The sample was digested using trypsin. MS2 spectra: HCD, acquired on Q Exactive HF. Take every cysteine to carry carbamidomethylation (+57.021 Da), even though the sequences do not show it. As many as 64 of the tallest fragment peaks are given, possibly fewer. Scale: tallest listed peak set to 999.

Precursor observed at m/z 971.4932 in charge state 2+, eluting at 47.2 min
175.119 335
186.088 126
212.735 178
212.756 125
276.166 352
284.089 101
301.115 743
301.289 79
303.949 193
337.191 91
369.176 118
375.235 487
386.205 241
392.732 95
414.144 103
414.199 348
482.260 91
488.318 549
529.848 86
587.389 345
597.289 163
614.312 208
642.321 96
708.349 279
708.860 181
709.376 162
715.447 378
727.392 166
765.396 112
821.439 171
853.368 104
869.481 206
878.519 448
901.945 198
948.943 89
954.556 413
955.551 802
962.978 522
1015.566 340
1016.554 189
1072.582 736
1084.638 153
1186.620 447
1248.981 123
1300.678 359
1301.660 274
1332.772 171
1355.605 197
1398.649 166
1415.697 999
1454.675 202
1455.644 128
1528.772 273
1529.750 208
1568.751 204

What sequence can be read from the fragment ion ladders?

At charge 2+, a precursor m/z of 971.4932 gives a neutral mass of 1940.972 Da.

y series, reading in from the C-terminus, initial value water plus a proton (19.018):
y1 175.119: +156.101 = R
y2 276.166: +101.047 = T
y3 375.235: +99.069 = V
y4 488.318: +113.083 = L/I
y5 587.389: +99.071 = V
y6 715.447: +128.058 = Q
y7 878.519: +163.072 = Y
y8 1015.566: +137.047 = H
y9 1072.582: +57.016 = G
y10 1186.620: +114.038 = N
y11 1300.678: +114.058 = N
y12 1415.697: +115.019 = D
y13 1528.772: +113.075 = L/I
Last y ion to whole peptide (MH+): 413.21 = an unresolved gap

From a start of one proton (1.007), the b ions read from the N-terminal end:
b2 186.088: +185.081 = a gap that could be A + N, or G + Q
b3 301.115: +115.027 = D
b4 414.199: +113.084 = L/I
b6 642.321: +228.122 = a gap that could be D + L/I, or E + V
b? 1355.605: +713.284 = an unresolved gap
b? 1454.675: +99.070 = V

That gives [gap 185.081]DLLDNNGHYQVLVTR; these steps do not settle the rest. Each L may be isoleucine.

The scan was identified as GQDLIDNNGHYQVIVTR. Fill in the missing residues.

GQ accounts for the 185.081 gap (calc. 185.080).
Calculated mass 1940.970 Da; observed 1940.972 Da.

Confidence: 0.99
Identified fragments:
* 1415.697 = y12
* 301.115 = b3
* 1072.582 = y9
* 488.318 = y4
* 962.978 = p-NH3^2+
* 375.235 = y3
* 878.519 = y7
* 1186.620 = y10
* 715.447 = y6
* 1300.678 = y11
* 276.166 = y2
* 414.199 = b4
* 587.389 = y5
* 1015.566 = y8
* 175.119 = y1
* 708.349 = y12^2+
* 1528.772 = y13
* 386.205 = a4
* 614.312 = a6
* 1454.675 = b13
* 1355.605 = b12
* 821.439 = y14^2+
* 186.088 = b2
* 853.368 = b8-NH3
* 284.089 = b3-NH3
* 642.321 = b6